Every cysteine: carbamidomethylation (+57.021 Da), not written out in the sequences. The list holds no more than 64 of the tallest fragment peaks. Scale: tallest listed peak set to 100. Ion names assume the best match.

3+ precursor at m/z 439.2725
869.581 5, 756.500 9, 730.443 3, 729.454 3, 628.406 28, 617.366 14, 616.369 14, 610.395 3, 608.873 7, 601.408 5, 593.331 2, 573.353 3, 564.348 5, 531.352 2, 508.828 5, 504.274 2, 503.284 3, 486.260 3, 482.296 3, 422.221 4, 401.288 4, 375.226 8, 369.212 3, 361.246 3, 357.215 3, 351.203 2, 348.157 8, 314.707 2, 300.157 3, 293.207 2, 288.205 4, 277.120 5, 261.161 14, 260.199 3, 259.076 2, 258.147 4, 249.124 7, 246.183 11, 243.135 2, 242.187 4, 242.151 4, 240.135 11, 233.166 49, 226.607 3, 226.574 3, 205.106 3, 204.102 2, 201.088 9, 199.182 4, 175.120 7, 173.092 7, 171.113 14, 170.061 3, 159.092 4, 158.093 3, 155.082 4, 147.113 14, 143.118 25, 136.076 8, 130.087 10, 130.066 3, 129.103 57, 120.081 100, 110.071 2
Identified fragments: immonium F = 120.081 | y1-H2O+ = 129.103 | internal FL-CO = 233.166 | y6+ = 628.406 | a2+ = 143.118 | internal FL = 261.161 | y1+ = 147.113 | b2+ = 171.113 | y1-NH3+ = 130.087 | y7+ = 756.500 | internal AE = 201.088 | internal AEF = 348.157 | internal AE-CO = 173.092 | internal EF-CO = 249.124 | y11++ = 608.873 | y10-H2O++ = 564.348 | internal EF = 277.120 | y8+ = 869.581 | y9++ = 508.828 | y2-H2O+ = 242.187 | internal PG = 155.082 | y10++ = 573.353 | y6-H2O+ = 610.395 | y3+ = 361.246 | y2+ = 260.199 | b3+ = 300.157 | internal PGITL = 482.296 | y5+ = 531.352 | y6++ = 314.707
Peptide call: VAEFLKPGITLK (0.99)
PTMs: none
Molecular formula: C63H106N14O16
Calculated mass: 1314.7911 Da
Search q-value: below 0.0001
Residues the ladder does not order: G8-I9

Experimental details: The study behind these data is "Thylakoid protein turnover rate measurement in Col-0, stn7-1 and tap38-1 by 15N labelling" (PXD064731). Organism of origin: Arabidopsis thaliana. The study asks how state transitions affect thylakoid protein turnover in Arabidopsis. In vivo 15N labelling was used to measure turnover rates in wild type Col-0 and in stn7-1 and tap38-1 knockout mutants, which are locked in State I and State II respectively. Only two wild-type runs, at labelling time points T0 and T1, are present here. Thylakoid proteins reduced (TCEP), alkylated (iodoacetamide), trypsin in-solution digest, C18 desalting; nano-LC (Ultimate 3000, PepMap C18) on Orbitrap Exploris 240 with a long acetonitrile gradient; 15N metabolic labelling for turnover. The sample: strain: Col-0; genotype: wild type; treatment: 15N metabolic labelling. Protease for the digest: trypsin. Acquired on Orbitrap Exploris 240 with HCD.